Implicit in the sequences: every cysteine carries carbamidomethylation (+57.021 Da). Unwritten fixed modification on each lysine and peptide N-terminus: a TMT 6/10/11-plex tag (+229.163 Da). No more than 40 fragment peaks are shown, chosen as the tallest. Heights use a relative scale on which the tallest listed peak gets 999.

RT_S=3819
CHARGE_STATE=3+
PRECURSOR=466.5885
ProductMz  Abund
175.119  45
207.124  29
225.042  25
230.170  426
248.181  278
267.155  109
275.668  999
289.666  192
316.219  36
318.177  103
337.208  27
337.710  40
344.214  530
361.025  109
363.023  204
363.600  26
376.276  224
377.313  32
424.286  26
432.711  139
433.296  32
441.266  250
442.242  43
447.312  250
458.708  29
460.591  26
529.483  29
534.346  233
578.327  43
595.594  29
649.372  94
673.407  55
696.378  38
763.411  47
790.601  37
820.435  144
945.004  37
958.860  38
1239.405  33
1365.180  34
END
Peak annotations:
- y1, 376.276
- y2, 447.312
- y3, 534.346
- y4, 649.372
- y5, 763.411
- y6, 820.435
- b1, 344.214
- b2, 441.266
- b3, 578.327
- b3++, 289.666
- b4++, 318.177
- b6++, 432.711
- a1, 316.219
- tag ion, 230.170
Candidate: NPHGNDSAK
Conf.: 0.99
Not ruled out: none
Molecular formula: C53[13C]8H98N16[15N]2O19
Monoisotopic mass: 1396.7465 Da
Bond coverage: 8 of 8
Source protein: X-ray repair cross-complementing protein 6 (XRCC6, P12956)
Location: 174-182
Taxon: Homo sapiens
Measured neutral mass: 1396.744 Da
Peptide ends: one end was not made by the enzyme
Stretches of unproven order: none

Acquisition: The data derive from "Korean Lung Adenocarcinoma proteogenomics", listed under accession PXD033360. Sample species: Homo sapiens. Sample details: material: lung tissue; clinical group: never-smoker lung adenocarcinoma without EGFR or ALK alteration; extract: tryptic peptides, high-pH reversed-phase fraction, global proteome; fraction: 7. The proteins underwent trypsin digestion. For these measurements the instrument was Q Exactive and fragmentation was done by HCD.